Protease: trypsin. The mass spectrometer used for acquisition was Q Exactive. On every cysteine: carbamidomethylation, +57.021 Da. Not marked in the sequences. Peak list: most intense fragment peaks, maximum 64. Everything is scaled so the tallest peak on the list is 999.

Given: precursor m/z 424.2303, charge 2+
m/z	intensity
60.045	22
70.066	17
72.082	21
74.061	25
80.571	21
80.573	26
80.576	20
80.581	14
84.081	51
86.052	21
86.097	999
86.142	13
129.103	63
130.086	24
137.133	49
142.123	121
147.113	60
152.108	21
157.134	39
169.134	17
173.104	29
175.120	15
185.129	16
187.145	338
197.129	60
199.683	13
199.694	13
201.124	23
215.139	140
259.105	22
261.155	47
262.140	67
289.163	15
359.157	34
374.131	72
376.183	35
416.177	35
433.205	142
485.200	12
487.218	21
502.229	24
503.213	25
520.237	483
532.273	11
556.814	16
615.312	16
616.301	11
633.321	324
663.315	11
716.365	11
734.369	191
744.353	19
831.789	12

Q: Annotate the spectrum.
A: y1 at 147.113 | y2 at 262.140 | y3 at 376.183 | y4 at 433.205 | y5 at 520.237 | y6 at 633.321 | y7 at 734.369 | b2 at 215.139 | y1-H2O at 129.103 | y1-NH3 at 130.086 | y3-NH3 at 359.157 | y4-NH3 at 416.177 | y5-H2O at 502.229 | y5-NH3 at 503.213 | y6-H2O at 615.312 | y6-NH3 at 616.301 | y7-H2O at 716.365 | b2-H2O at 197.129 | a2 at 187.145 | int IS at 201.124 | int SGN at 259.105 | int SGND at 374.131 | immonium S at 60.045 | immonium T at 74.061 | immonium K-NH3 at 84.081 | immonium L/I at 86.097

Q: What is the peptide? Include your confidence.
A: ITISGNDK (prob. 99%)

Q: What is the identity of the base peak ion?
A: That peak, m/z 86.097, is immonium L/I: the immonium ion of leucine or isoleucine.

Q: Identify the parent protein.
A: Phosphocarrier protein HPr (ptsH, A0A0B7GXP8, Treponema phagedenis), residues 41 to 48; it is shared, with other genes numbering 1.